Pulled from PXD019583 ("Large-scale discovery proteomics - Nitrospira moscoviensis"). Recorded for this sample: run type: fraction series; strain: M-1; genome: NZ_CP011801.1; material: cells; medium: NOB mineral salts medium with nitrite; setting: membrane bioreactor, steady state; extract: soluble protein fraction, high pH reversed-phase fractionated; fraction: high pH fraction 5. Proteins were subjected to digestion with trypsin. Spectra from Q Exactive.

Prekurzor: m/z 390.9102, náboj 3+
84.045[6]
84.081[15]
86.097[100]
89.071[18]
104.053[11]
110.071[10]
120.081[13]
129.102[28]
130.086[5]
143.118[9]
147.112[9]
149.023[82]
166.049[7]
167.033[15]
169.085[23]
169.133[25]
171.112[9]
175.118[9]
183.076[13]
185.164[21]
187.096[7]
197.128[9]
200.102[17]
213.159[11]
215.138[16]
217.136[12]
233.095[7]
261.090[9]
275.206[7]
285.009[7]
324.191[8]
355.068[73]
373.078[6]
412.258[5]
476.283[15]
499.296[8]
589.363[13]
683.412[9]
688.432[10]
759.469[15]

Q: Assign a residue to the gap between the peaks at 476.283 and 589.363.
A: The spacing comes out at 113.080. That corresponds to leucine or isoleucine (L/I), residue mass 113.084.

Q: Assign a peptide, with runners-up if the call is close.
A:
1. AQIVAVISNKK	99%

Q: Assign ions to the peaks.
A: 86.10 [Imm-L/I]; 129.10 [y1-18]; 200.10 [b2]; 759.47 [y7]; 84.08 [Imm-K-17]; 476.28 [y4]; 589.36 [y5]; 183.08 [b2-17]; 688.43 [y6]; 147.11 [y1]; 275.21 [y2]; 84.05 [Imm-Q-17]; 412.26 [b4]; 130.09 [y1-17]

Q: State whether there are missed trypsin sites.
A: Cleavage was missed after K10, for a total of 1.